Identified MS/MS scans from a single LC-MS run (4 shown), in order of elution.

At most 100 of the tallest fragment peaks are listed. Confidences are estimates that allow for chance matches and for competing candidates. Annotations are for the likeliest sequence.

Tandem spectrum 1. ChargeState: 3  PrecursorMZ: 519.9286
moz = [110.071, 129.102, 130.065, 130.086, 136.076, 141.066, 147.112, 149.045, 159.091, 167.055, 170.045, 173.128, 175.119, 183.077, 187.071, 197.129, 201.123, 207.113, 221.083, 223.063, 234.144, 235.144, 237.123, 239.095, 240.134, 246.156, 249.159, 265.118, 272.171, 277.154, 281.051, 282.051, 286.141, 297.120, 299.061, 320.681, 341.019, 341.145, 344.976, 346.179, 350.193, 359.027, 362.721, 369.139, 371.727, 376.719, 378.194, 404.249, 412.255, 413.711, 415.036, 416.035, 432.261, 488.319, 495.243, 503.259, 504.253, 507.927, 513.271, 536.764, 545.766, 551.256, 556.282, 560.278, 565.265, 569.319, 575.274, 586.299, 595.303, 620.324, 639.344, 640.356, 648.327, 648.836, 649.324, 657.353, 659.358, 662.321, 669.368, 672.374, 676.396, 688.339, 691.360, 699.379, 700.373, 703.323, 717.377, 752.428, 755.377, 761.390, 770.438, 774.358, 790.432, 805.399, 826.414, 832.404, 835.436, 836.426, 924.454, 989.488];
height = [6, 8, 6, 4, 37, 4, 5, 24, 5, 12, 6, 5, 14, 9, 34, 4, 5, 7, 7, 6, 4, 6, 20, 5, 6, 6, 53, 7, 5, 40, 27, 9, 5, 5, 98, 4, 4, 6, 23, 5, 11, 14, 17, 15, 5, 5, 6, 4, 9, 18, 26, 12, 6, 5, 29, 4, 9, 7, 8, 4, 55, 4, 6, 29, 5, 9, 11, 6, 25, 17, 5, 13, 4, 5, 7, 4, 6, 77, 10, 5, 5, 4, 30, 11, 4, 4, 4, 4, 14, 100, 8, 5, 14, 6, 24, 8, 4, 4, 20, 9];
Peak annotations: y1 = 175.119 | y2 = 246.156 | y4 = 432.261 | b4^2 = 265.118 | b6 = 805.399 | Y immonium = 136.076
Possible peptides:
  EENRLYASYVSAR [90%]
Formula: C67H104N20O23

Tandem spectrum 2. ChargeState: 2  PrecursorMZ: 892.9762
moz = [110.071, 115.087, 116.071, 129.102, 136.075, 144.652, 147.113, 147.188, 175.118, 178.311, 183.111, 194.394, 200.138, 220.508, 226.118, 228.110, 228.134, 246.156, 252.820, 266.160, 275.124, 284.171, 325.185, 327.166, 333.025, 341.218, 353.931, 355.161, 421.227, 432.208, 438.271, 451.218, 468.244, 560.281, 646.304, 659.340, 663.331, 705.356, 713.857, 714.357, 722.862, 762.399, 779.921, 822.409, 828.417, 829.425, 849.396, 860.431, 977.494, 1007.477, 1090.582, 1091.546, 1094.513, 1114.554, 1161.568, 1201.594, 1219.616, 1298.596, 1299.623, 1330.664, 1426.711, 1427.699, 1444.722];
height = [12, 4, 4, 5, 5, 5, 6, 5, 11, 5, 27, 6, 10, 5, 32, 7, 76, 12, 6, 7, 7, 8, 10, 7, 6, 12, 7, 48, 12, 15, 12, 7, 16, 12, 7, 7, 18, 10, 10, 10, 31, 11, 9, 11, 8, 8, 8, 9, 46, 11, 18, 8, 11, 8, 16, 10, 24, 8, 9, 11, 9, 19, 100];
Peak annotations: y1 = 147.113 | y2 = 284.171 | y3 = 421.227 | y5 = 663.331 | y6 = 762.399 | y8 = 977.494 | y9 = 1090.582 | y10 = 1219.616 | y12 = 1444.722 | y12^2 = 722.862 | b3 = 228.134 | b4 = 341.218 | b5 = 438.271 | y1-H2O = 129.102 | y2-H2O = 266.160 | y5-NH3 = 646.304 | y10-H2O = 1201.594 | y12-H2O = 1426.711 | y12-NH3 = 1427.699 | y12-H2O^2 = 713.857 | y12-NH3^2 = 714.357 | a3 = 200.138 | int PQ = 226.118 | int HH = 275.124 | int PQE = 355.161 | int LPQE = 468.244 | H immonium = 110.071
Possible peptides:
  GAVLPQEISQVNQHHK [99%]
Formula: C77H125N25O24

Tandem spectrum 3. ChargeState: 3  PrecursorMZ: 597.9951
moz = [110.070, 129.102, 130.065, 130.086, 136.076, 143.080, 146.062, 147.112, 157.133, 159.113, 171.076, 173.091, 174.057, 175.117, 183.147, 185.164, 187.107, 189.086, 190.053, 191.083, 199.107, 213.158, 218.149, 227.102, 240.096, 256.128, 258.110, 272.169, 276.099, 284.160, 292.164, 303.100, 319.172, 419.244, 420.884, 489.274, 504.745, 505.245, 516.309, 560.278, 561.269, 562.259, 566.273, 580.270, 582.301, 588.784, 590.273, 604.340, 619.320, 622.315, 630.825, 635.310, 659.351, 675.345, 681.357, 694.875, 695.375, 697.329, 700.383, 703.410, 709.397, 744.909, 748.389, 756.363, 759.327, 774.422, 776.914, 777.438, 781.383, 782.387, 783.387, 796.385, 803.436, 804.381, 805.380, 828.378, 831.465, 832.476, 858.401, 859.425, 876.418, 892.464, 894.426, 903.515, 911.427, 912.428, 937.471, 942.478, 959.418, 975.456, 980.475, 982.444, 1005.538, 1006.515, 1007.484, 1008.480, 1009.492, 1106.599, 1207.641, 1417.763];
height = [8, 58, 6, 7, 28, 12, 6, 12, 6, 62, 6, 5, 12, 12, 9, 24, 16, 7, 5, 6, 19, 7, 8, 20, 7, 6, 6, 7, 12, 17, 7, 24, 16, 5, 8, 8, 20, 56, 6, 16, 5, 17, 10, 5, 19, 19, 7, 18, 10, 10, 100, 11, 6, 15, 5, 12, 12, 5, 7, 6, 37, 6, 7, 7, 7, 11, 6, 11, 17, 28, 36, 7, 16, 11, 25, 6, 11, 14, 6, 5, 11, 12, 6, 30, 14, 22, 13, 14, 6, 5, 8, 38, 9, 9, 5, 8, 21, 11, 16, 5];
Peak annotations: y1 = 147.112 | y7 = 777.438 | y8 = 892.464 | y9 = 1005.538 | y10 = 1106.599 | y11 = 1207.641 | y11^2 = 604.340 | y13 = 1417.763 | y13^2 = 709.397 | y15^2 = 803.436 | b2 = 187.107 | y1-H2O = 129.102 | y1-NH3 = 130.086 | y13-H2O^2 = 700.383 | b3-H2O = 256.128 | a2 = 159.113
Possible peptides:
  SVSTPLTTLDATSDKKK [99%]
Formula: C76H134N20O29

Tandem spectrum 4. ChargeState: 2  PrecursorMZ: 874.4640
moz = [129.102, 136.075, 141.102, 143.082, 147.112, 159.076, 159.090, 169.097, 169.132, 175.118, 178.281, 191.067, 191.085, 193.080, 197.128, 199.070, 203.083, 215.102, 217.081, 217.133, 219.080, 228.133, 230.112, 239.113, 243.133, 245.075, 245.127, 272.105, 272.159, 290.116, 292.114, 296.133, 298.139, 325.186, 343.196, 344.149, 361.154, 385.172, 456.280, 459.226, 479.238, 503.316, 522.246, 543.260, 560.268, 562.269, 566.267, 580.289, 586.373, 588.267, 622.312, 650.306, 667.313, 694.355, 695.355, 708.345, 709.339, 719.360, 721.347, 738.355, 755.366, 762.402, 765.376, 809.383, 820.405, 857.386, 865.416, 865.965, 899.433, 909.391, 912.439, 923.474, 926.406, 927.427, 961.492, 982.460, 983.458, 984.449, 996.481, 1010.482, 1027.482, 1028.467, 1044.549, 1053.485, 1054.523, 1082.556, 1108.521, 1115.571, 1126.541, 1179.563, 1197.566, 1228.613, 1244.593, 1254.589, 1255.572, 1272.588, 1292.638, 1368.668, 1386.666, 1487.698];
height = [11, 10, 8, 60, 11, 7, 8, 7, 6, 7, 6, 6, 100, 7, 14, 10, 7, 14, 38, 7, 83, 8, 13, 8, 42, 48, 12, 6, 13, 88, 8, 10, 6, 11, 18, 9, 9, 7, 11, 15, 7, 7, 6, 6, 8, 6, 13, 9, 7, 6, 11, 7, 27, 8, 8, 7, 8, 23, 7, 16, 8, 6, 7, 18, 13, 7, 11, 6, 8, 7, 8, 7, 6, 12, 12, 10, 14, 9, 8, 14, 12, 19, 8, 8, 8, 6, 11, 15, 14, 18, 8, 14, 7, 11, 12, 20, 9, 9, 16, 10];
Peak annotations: y1 = 147.112 | y5 = 503.316 | y8 = 762.402 | y10 = 961.492 | y11 = 1108.521 | y12 = 1179.563 | y13 = 1292.638 | b2 = 159.076 | b3 = 272.159 | b4 = 343.196 | b5 = 456.280 | y1-H2O = 129.102 | y12-CH4SO = 1115.571 | b4-H2O = 325.186
Possible peptides:
  SALALLAM(+15.99)AQSGDAVSVK [90%]
Formula: C74H130N20O26S
Apparently also in the isolation window: SMAASGNLGHTPFVDEL [z=2] - b2 = 219.080 | b3 = 290.116 | b4 = 361.154 | y6 = 719.360 | y7 = 820.405 | b10 = 926.406

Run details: Proteolytic enzyme: trypsin. Instrument: Orbitrap Fusion Lumos (fragmentation by HCD).